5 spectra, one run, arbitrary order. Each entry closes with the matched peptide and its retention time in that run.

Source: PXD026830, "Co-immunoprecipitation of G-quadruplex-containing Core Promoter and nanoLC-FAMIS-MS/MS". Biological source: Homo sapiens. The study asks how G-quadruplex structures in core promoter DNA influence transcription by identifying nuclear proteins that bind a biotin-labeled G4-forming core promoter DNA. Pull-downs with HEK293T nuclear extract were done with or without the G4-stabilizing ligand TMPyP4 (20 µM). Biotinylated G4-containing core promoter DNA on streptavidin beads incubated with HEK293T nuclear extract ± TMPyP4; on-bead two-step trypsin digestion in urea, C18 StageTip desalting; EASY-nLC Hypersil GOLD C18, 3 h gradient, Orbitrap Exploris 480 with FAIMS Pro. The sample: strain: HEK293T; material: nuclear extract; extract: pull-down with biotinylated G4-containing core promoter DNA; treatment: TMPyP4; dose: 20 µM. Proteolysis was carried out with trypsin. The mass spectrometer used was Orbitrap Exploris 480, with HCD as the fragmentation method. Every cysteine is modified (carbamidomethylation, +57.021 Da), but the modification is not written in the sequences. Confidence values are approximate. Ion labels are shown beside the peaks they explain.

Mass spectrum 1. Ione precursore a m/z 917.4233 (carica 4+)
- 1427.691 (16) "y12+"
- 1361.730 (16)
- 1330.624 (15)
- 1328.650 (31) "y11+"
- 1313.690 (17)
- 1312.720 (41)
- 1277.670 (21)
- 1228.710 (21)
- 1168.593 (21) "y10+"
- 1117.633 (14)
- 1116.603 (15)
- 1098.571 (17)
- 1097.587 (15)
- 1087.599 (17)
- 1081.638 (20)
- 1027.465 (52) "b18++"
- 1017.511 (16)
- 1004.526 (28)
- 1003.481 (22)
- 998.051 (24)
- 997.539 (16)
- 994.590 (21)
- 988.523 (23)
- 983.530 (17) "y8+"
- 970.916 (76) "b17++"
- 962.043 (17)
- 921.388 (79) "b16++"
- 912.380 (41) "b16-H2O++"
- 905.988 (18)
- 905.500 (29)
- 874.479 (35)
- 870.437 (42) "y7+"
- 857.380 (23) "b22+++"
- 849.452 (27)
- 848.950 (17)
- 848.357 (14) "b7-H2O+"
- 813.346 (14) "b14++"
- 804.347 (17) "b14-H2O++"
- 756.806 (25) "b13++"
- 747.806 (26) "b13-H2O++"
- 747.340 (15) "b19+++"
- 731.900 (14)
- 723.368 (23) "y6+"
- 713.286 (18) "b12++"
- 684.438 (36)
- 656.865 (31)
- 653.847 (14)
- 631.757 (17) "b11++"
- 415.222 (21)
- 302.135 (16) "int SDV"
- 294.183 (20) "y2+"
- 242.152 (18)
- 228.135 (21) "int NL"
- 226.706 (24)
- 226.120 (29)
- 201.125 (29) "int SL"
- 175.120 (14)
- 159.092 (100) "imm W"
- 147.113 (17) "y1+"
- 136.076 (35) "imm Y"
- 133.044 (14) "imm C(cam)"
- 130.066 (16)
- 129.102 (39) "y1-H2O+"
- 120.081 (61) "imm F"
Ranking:
1. RFQDMMGHGSDYSLSEVLWVCANLFSDVQFK: confident, 99%
RT: 179.2 min

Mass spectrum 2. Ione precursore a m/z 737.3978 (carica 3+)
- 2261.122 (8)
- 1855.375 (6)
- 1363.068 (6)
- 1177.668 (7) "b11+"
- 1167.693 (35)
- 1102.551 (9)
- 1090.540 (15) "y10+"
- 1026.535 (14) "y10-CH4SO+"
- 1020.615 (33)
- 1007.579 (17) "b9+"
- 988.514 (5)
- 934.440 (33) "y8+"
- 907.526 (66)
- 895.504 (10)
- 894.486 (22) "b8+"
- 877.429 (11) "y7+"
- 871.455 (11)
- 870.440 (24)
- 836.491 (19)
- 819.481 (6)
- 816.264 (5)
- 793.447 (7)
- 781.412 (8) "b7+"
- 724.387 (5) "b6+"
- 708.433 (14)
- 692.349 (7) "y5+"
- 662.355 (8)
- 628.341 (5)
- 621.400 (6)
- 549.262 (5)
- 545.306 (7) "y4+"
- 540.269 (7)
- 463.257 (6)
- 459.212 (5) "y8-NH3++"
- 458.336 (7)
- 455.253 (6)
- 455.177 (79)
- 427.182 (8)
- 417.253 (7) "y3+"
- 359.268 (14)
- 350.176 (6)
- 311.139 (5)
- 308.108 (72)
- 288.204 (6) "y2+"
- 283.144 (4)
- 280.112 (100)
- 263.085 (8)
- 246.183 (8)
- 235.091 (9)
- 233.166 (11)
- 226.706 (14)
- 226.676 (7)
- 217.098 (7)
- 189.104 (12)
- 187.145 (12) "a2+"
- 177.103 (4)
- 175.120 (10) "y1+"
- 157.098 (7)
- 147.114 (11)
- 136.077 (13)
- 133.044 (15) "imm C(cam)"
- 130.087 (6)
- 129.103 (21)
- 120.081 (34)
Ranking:
1. TLCVHLGLLLGVGGQM(ox)QELR: confident, 99%
Probably co-isolated: CFFIAQSYVLVK (2+, m/z 737.89): 147.114 -> y1+; 246.183 -> y2+; 308.108 -> b2+; 359.268 -> y3+; 455.177 -> b3+; 458.336 -> y4+; 621.400 -> y5+; 708.433 -> y6+; 836.491 -> y7+; 907.526 -> y8+; 1020.615 -> y9+; 1167.693 -> y10+
RT: 119.6 min

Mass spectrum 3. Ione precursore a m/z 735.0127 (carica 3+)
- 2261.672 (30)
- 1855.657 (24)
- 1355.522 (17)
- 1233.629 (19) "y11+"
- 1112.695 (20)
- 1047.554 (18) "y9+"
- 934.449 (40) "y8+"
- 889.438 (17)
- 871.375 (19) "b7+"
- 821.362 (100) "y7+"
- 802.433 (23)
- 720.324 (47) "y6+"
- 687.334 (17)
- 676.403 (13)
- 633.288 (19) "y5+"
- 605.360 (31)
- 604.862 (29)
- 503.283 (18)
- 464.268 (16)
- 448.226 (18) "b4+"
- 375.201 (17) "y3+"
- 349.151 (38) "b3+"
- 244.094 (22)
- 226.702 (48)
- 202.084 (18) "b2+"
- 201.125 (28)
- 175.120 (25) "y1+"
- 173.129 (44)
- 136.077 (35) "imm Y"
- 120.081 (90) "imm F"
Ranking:
1. NSFVMEYVGEIITSEEAER: confident, 99%
RT: 176.2 min

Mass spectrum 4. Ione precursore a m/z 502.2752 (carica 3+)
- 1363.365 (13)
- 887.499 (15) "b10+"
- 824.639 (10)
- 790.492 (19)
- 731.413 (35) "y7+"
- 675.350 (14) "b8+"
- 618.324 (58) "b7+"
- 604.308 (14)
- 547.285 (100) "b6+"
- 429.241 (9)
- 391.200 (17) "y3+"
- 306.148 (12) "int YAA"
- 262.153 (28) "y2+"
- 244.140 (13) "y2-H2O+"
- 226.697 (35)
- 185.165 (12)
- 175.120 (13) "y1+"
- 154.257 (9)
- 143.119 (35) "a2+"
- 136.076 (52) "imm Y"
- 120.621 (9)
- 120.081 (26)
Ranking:
1. GLYAAAAGVLAGVESR: confident, 99%
RT: 124.9 min

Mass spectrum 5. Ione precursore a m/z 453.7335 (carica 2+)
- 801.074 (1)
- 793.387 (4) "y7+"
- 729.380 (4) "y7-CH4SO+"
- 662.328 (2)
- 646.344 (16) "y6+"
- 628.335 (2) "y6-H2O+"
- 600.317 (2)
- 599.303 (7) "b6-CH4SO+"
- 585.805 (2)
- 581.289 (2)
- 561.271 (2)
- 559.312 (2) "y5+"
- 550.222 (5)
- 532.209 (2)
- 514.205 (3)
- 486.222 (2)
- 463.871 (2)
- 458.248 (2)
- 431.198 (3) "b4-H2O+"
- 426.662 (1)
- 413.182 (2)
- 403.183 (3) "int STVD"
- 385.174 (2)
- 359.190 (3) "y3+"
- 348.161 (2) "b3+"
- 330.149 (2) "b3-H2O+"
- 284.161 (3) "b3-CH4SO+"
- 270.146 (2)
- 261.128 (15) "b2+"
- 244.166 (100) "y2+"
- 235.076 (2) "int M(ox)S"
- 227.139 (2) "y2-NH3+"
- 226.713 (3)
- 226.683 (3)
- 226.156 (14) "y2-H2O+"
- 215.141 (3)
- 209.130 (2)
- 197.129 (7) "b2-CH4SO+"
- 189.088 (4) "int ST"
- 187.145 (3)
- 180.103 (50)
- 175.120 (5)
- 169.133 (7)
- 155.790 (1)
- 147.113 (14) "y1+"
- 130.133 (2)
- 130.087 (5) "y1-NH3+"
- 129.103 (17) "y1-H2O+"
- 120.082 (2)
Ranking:
1. LM(ox)STVDPK: confident, 99%
RT: 11.0 min